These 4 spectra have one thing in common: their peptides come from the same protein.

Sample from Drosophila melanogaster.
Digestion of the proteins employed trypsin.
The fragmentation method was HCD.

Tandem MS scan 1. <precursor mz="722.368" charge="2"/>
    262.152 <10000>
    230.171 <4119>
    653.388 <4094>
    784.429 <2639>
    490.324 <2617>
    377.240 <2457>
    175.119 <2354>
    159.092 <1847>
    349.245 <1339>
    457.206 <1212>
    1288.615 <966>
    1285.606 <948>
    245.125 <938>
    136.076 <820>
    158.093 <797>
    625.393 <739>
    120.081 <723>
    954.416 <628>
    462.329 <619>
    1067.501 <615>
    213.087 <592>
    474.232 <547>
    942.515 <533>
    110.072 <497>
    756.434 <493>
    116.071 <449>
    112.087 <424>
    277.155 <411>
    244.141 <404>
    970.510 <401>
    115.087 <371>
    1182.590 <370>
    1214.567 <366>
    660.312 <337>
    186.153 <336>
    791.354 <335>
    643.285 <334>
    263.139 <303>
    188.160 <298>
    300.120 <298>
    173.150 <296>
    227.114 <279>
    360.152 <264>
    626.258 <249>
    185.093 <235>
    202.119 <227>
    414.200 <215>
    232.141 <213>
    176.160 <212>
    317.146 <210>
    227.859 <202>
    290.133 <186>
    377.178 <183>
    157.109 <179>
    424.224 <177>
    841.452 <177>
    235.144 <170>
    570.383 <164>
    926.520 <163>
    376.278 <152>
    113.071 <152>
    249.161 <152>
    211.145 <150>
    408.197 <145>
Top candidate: [TMT6plex]-FLYMWPN[Deamidated]SR
Estimated probability: 99%
Next best: none
Ions assigned:
- immonium R-NH3, 112.09
- immonium F, 120.08
- immonium Y, 136.08
- y(1)-H2O, 157.11
- y(1)-NH3, 158.09
- immonium W, 159.09
- y(1), 175.12
- int PN[Deamidated]-CO, 185.09
- int PN[Deamidated], 213.09
- whole tag, 230.17
- y(2)-H2O, 244.14
- y(2)-NH3, 245.13
- int LY-CO, 249.16
- y(2), 262.15
- int LY, 277.16
- int PN[Deamidated]S, 300.12
- a(1), 349.25
- y(3)-NH3, 360.15
- y(3), 377.18
- b(1), 377.24
- int LYM, 408.20
- y(4)-NH3, 457.21
- a(2), 462.33
- y(4), 474.23
- b(2), 490.32
- a(3), 625.39
- y(5)-NH3, 643.29
- b(3), 653.39
- y(5), 660.31
- a(4), 756.43
- b(4), 784.43
- y(6), 791.35
- a(5), 942.52
- y(7), 954.42
- b(5), 970.51
- y(8), 1067.50
- b(7), 1182.59

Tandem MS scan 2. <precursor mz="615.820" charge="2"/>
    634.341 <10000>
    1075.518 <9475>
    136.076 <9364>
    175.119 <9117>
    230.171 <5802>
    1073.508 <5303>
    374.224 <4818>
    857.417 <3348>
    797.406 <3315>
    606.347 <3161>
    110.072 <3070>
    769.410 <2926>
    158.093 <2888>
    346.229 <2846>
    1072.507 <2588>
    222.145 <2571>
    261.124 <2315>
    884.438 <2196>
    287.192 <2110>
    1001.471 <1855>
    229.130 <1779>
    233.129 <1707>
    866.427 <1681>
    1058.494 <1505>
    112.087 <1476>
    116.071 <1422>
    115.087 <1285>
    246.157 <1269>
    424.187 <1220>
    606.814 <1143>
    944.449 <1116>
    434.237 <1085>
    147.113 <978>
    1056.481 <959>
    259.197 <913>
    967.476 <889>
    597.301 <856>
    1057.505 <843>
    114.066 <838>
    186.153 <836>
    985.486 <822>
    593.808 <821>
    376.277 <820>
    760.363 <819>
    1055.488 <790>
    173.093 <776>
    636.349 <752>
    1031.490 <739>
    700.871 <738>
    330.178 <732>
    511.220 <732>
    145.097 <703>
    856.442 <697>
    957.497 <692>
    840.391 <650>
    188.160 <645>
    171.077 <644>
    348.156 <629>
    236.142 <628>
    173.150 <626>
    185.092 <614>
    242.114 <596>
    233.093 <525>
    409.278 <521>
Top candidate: [TMT6plex]-GSPYYSTAR
Estimated probability: 99%
Next best: none
Ions assigned:
- immonium R-NH3, 112.09
- immonium Y, 136.08
- int TA-CO, 145.10
- y(1)-NH3, 158.09
- int TA, 173.09
- y(1), 175.12
- int SP, 185.09
- y(2)-NH3, 229.13
- whole tag, 230.17
- int PY-CO, 233.13
- y(2), 246.16
- a(1), 259.20
- int PY, 261.12
- b(1), 287.19
- y(3)-NH3, 330.18
- a(2), 346.23
- int SPY, 348.16
- b(2), 374.22
- int PYY, 424.19
- y(4), 434.24
- int SPYY, 511.22
- y(5), 597.30
- a(4), 606.35
- precursor-H2O++, 606.81
- b(4), 634.34
- y(6), 760.36
- a(5), 769.41
- b(5), 797.41
- y(7)-NH3, 840.39
- a(6), 856.44
- y(7), 857.42
- b(6)-H2O, 866.43
- b(6), 884.44
- y(8), 944.45
- b(7)-H2O, 967.48
- b(7), 985.49

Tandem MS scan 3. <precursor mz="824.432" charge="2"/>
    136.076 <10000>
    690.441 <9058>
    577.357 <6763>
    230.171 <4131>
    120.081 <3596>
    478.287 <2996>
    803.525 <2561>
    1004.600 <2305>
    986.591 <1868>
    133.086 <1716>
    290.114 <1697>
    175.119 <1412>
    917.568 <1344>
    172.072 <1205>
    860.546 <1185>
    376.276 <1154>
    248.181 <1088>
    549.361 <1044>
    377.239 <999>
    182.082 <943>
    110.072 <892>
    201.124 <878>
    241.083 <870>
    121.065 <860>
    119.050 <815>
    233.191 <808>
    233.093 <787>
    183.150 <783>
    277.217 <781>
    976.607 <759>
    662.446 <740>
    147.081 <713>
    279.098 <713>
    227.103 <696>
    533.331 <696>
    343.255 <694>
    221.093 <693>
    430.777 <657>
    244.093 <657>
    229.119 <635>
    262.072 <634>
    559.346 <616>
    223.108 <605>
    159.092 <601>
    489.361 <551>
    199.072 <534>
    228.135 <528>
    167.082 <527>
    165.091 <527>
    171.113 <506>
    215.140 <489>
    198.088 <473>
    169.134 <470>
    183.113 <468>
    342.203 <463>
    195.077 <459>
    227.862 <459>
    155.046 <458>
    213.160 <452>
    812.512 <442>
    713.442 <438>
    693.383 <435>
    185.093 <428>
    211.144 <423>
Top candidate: [TMT6plex]-FTVIIGGSYGAGNY
Estimated probability: 99%
Next best: none
Ions assigned:
- immonium F, 120.08
- immonium Y, 136.08
- int IG, 171.11
- int GN, 172.07
- y(1), 182.08
- int TV-H2O, 183.11
- int TV, 201.12
- int VI, 213.16
- int YG, 221.09
- int IGG, 228.14
- whole tag, 230.17
- y(2)-NH3, 279.10
- b(1), 377.24
- b(2), 478.29
- a(3), 549.36
- b(3)-H2O, 559.35
- b(3), 577.36
- a(4), 662.45
- b(4), 690.44
- b(5), 803.53
- b(6), 860.55
- b(7), 917.57
- a(8), 976.61
- b(8)-H2O, 986.59
- b(8), 1004.60

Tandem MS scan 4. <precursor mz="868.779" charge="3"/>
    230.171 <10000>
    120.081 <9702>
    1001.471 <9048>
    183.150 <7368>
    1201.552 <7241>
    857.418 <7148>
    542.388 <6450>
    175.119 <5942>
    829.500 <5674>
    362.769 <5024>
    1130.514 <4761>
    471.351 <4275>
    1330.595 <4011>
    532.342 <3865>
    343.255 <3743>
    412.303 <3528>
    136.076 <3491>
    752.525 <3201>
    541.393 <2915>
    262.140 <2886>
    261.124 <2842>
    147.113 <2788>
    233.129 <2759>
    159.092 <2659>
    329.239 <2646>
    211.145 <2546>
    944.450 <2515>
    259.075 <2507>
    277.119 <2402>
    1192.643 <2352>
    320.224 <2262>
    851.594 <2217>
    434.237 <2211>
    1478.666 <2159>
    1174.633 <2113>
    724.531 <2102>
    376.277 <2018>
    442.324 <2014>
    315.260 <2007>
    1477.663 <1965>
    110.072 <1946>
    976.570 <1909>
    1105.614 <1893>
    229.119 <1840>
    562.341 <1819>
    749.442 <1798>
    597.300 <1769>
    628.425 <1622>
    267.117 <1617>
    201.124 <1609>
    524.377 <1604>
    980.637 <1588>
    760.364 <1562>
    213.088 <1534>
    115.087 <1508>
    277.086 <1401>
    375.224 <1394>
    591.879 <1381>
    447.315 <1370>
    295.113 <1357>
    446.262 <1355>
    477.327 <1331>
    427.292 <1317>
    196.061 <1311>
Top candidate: LK[TMT6plex]APIVEM[Oxidation]FEAEGSPYYSTAR
Estimated probability: 99%
Next best: none
Ions assigned:
- immonium F, 120.08
- immonium Y, 136.08
- y(1), 175.12
- int PI-CO, 183.15
- int VE-CO, 201.12
- int PI, 211.15
- int VE, 229.12
- whole tag, 230.17
- int PY-CO, 233.13
- int EM[Oxidation]-H2O, 259.08
- int PY, 261.12
- int M[Oxidation]F-CO, 267.12
- int EM[Oxidation], 277.09
- int FE, 277.12
- int M[Oxidation]F, 295.11
- b(4)++, 320.22
- y(4), 434.24
- b(2), 471.35
- b(3)-H2O, 524.38
- b(3), 542.39
- y(5), 597.30
- a(5), 724.53
- b(5), 752.53
- y(6), 760.36
- b(6), 851.59
- y(7), 857.42
- y(8), 944.45
- b(7), 980.64
- y(9), 1001.47
- y(10), 1130.51
- y(11), 1201.55
- y(12), 1330.60
- y(13), 1477.66
- y(13) isotope, 1478.67

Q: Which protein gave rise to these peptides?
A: Probable methylcrotonoyl-CoA carboxylase beta chain, mitochondrial (Mccc2, Q9V9A7).

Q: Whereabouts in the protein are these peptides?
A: FTVIIGGSYGAGNY (452-465), FLYMWPNSR (476-484), LKAPIVEMFEAEGSPYYSTAR (520-540), GSPYYSTAR (532-540).

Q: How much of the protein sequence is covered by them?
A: Coverage = 44/578 residues = 8%.